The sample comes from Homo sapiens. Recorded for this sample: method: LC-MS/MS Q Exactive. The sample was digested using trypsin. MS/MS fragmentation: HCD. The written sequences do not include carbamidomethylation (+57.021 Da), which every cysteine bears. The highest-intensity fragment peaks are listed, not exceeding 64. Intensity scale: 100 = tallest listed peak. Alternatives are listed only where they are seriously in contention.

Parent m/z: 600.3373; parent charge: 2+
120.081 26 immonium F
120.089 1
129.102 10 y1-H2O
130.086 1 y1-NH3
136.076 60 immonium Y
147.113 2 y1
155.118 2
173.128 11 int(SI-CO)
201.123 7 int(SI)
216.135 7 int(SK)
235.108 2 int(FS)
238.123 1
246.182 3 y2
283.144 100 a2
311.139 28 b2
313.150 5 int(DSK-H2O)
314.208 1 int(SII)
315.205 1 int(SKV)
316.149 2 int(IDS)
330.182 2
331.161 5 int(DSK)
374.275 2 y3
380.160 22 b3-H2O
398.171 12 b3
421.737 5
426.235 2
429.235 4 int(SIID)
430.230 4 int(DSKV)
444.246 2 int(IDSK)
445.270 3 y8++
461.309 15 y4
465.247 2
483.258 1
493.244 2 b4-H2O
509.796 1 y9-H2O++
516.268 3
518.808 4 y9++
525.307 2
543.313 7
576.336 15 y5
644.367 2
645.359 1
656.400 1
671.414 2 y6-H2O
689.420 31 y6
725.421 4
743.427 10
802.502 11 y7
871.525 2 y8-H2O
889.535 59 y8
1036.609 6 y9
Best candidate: YFSIIDSKVK - very strong
Modifications: none; Elemental formula: C57H90N12O16; Monoisotopic mass: 1198.6598 Da; Mass error: +0.2 ppm; Bond coverage: 9 of 9; Residues whose order the peaks leave open: none